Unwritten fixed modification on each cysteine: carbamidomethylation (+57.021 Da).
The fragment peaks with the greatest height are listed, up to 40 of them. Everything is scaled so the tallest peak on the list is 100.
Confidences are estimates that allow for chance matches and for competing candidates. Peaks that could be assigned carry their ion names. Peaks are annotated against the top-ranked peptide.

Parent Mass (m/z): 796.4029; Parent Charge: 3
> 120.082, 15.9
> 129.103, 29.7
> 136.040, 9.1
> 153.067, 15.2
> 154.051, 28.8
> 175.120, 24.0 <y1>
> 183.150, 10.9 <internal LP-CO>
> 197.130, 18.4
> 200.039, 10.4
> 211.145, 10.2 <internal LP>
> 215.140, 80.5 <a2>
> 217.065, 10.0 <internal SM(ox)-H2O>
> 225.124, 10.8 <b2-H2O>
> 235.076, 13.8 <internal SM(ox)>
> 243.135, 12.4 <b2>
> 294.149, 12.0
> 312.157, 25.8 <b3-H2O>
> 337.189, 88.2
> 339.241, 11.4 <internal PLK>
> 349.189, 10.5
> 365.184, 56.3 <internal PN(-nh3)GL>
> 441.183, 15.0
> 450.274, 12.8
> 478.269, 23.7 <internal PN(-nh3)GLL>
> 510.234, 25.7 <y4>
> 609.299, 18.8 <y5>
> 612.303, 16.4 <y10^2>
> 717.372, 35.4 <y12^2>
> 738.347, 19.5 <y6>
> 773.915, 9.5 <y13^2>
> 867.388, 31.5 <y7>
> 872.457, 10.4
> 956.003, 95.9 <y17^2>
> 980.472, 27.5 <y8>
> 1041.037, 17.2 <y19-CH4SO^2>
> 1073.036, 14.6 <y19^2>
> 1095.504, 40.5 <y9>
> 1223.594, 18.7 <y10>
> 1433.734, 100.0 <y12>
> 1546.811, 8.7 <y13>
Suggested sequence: EISM(ox)PN(-nh3)GLLPLKDIEEVGYDR - likely, 70%

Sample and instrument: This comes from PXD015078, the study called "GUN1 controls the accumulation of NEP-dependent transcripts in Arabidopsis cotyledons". Derived from Arabidopsis thaliana. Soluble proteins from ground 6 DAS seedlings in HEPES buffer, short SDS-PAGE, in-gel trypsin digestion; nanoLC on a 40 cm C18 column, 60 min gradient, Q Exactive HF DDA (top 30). Sample conditions: strain: Col-0; genotype: wild type; material: seedlings (cotyledons); treatment: lincomycin; time: 6 days after sowing; extract: soluble protein fraction. Cleaved with trypsin.